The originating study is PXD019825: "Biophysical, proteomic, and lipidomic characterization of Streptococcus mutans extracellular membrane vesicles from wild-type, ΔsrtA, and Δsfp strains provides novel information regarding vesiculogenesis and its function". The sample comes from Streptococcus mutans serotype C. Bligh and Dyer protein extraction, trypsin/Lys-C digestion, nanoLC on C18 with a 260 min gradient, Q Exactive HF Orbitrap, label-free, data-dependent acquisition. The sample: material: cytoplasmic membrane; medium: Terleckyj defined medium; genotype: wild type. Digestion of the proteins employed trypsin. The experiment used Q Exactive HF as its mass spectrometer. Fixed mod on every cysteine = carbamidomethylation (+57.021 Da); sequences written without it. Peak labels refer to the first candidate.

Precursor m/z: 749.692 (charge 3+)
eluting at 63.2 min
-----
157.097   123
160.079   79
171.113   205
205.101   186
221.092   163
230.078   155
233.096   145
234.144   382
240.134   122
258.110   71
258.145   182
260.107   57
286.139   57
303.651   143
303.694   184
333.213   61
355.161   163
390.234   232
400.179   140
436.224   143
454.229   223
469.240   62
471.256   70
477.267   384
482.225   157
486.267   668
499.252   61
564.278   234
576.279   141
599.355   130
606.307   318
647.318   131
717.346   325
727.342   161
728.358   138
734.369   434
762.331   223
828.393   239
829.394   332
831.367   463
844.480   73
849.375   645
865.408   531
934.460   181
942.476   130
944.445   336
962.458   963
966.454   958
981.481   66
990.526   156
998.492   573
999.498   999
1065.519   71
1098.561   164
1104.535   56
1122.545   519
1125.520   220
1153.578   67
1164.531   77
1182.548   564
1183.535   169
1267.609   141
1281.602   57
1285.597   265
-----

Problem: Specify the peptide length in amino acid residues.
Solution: A total of 22 residues.

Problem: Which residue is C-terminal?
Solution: K, lysine.

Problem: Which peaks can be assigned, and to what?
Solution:
y2 +SK 234.144
y3 +V 333.213
y4 +G 390.234
y5 +S 477.267
y6 +E 606.307
y7 +Q 734.369
y8 +M 865.408
y9 +T 966.454
y10 +V 1065.519
y11 +G 1122.545
y12 +Y 1285.597
b6 576.279
b7 +A 647.318
b9 +DS 849.375
b10 +I 962.458
b11 +Y 1125.520
b12 +G 1182.548
b13 +V 1281.602
y7-17 717.346
y11-18 1104.535
y12-18 1267.609
b9-18 831.367
b10-18 944.445
b12-18 1164.531
a10 934.460
int(GV) 157.097
int(TM-28) 205.101
int(YG) 221.092
int(TM) 233.096
int(GVT-18) 240.134
int(QE) 258.110
int(GVT) 258.145
int(MQ) 260.107

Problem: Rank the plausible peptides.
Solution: KGTMSAADSIYGVTMQESGVSK
Confidence in the match: confident, 99%
Looks chimeric with: GLDNVGLTYGAGTMK [z=2] - b2 171.113, b3 286.139, b4 400.179, y4 436.224, b5 499.252, y6 564.278, y7 727.342, y8 828.393, y10 998.492